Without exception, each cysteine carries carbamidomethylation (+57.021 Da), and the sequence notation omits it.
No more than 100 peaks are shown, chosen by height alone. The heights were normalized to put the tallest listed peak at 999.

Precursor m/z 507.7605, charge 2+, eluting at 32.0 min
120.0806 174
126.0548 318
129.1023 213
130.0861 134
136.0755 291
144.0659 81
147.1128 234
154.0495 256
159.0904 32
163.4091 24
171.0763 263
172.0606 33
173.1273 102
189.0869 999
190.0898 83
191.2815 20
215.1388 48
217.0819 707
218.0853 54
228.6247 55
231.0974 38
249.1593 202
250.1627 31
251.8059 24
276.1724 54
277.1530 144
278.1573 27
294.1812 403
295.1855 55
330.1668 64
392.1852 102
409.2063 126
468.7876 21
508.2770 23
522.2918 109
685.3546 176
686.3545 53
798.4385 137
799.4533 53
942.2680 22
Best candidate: SELYLDFK
Assignment confidence: 0.99
Modified residues: none; Elemental formula: C48H71N9O15; Calculated monoisotopic mass: 1013.5070 Da; Precursor error: -0.5 ppm; Intensity explained: 72%; Bond coverage: 6 of 7; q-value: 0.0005; Measured neutral mass: 1013.506 Da; Residues whose order the peaks leave open: S1-E2
Labelled peaks: 189.09 (a2); 217.08 (b2); 294.18 (y2); 136.08 (Y immonium); 147.11 (y1); 129.10 (y1-H2O); 685.35 (y5); 120.08 (F immonium); 277.15 (y2-NH3); 798.44 (y6); 130.09 (y1-NH3); 409.21 (y3); 522.29 (y4); 392.19 (y3-NH3); 190.09 (a2 iso1); 330.17 (b3); 295.19 (y2 iso1); 276.17 (y2-H2O); 218.09 (b2 iso1); 686.35 (y5 iso1); 278.16 (y2-NH3 iso1)

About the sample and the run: The proteins had been digested by trypsin. Fragmentation by HCD; spectra measured on Q Exactive HF.